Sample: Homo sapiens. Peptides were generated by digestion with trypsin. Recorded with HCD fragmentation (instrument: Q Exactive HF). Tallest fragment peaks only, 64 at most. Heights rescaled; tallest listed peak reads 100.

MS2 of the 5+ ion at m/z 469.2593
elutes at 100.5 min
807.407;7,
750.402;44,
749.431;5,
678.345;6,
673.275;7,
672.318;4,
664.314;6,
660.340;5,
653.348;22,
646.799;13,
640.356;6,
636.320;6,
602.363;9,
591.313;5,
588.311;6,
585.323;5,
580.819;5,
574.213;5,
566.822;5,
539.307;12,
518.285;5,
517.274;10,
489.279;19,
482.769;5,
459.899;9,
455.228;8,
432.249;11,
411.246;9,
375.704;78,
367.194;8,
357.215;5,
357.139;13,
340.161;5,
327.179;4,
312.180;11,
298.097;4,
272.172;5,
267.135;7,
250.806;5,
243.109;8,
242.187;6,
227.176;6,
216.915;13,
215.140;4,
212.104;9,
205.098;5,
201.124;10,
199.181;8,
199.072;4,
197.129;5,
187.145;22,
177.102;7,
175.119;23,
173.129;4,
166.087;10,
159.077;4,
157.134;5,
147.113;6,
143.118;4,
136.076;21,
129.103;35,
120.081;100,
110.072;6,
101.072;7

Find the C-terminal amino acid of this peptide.
R = arginine.

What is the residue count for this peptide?
Peptide length = 20 residues.

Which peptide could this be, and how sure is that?
LKDIDKQYVGFATLPNQVHR
Certainty: 99%
Other possibilities: -

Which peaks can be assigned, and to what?
mz,ion
101.07,Q immonium
110.07,H immonium
120.08,F immonium
136.08,Y immonium
175.12,y1
177.10,internal GF-CO
187.15,internal TL-CO
197.13,internal TL-H2O
205.10,internal GF
212.10,internal PN
215.14,internal TL
242.19,b2
243.11,internal NQ
250.81,y6 3+
312.18,y2
327.18,y5 2+
340.16,internal PNQ
357.22,b3
367.19,y6-NH3 2+
375.70,y6 2+
411.25,y3
432.25,y7 2+
482.77,y8 2+
518.29,y9 2+
539.31,y4
580.82,b10 2+
585.32,b5
636.32,y5-NH3
653.35,y5
750.40,y6
Likely interfering peptide: MKETAVFINISR (3+, m/z 470.26): y4 489.28, y5 602.36, b6 660.34, y6 749.43, b7 807.41